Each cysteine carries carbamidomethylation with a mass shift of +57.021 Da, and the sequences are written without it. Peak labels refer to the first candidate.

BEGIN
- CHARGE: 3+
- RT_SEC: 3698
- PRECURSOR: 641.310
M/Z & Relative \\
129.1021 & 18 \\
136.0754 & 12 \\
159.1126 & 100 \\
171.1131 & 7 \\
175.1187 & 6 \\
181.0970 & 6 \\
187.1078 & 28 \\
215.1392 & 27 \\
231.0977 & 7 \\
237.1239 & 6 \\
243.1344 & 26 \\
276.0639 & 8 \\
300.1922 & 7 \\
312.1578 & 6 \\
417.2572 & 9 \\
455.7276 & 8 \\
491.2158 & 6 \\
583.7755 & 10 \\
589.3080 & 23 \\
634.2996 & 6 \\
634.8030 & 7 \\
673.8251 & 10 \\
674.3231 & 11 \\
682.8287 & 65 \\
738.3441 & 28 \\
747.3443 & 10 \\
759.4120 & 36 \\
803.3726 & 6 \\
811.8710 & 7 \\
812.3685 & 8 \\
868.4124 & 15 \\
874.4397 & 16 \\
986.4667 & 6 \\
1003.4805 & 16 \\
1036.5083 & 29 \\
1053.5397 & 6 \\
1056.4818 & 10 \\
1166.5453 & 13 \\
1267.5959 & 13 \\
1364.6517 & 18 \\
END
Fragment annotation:
mz,ion
129.10,y1-H2O
136.08,imm. Y
159.11,a2
171.11,int(GI)
187.11,b2
215.14,int(LE-CO)
243.13,int(LE)
300.19,b3
417.26,y3
491.22,int(EPTY)
583.78,y10++
589.31,y5
634.30,y11++
634.80,y11++ iso1
673.83,y12-H2O++
674.32,y12-H2O++ iso1
682.83,y12++
738.34,y13-H2O++
747.34,y13++
759.41,y7
811.87,y14++
812.37,y14++ iso1
868.41,y15++
874.44,y8
1003.48,y9
1166.55,y10
1267.60,y11
1364.65,y12
Interpretation: SVLEEPTYEDGIGDRNK
Confidence: very strong, 99%
Elemental formula: C81H128N22O32
Calculated monoisotopic mass: 1920.9065 Da
Share of listed intensity explained: 84%
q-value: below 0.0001
Species: Mycobacterium tuberculosis
Observed mass: 1920.908 Da
Order not shown by the fragments: S1-V2, G11-I12, G13-D14, R15-K17

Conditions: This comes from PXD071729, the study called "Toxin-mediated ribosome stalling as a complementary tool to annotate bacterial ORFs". The material is from Mycobacterium tuberculosis H37Rv. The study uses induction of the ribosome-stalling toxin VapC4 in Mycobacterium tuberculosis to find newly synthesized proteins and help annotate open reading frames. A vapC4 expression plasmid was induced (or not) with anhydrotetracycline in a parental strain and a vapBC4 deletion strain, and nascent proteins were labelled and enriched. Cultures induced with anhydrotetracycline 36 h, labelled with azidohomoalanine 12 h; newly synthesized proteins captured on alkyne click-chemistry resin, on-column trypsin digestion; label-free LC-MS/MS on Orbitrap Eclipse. Protein cleavage by trypsin. Spectra were acquired on Orbitrap Eclipse.